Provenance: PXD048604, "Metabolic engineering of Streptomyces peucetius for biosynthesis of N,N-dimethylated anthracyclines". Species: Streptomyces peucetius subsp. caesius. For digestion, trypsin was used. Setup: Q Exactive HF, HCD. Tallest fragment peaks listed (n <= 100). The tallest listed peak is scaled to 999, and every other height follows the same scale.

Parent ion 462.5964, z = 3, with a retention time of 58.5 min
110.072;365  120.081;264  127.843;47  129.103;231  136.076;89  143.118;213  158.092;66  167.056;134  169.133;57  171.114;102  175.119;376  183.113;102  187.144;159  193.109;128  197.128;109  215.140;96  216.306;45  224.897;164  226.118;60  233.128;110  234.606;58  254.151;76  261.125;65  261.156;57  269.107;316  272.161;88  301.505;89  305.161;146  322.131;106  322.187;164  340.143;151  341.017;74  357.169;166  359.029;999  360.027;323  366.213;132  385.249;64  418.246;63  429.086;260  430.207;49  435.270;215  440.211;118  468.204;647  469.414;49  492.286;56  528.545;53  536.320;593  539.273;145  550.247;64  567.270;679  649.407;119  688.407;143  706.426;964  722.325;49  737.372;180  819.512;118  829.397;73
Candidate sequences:
1. HMAQVLGLTLFR - 99%
Molecular formula: C63H104N18O15S; Explained intensity: 65%; Bonds covered: 10 of 11; From protein: Mycothiol acetyltransferase (mshD, A0ABY6I7P0); Location: 130-141; Organism: Streptomyces peucetius; Observed mass: 1384.767 Da; Order taken from the database: H1-M2
Peak labels:
mz,ion
110.072,imm H
120.081,imm F
143.118,LG-CO internal
158.092,y1-NH3+
171.114,LG internal
175.119,y1+
187.144,LT-CO internal
197.128,LT-H2O internal
215.140,LT internal
234.606,b4++
254.151,GLT-H2O internal
269.107,b2+
272.161,GLT internal
305.161,y2-NH3+
322.131,b3-H2O+
322.187,y2+
340.143,b3+
418.246,y3-NH3+
435.270,y3+
440.211,a4+
468.204,b4+
536.320,y4+
539.273,a5+
550.247,b5-NH3+
567.270,b5+
649.407,y5+
688.407,y6-H2O+
706.426,y6+
737.372,b7+
819.512,y7+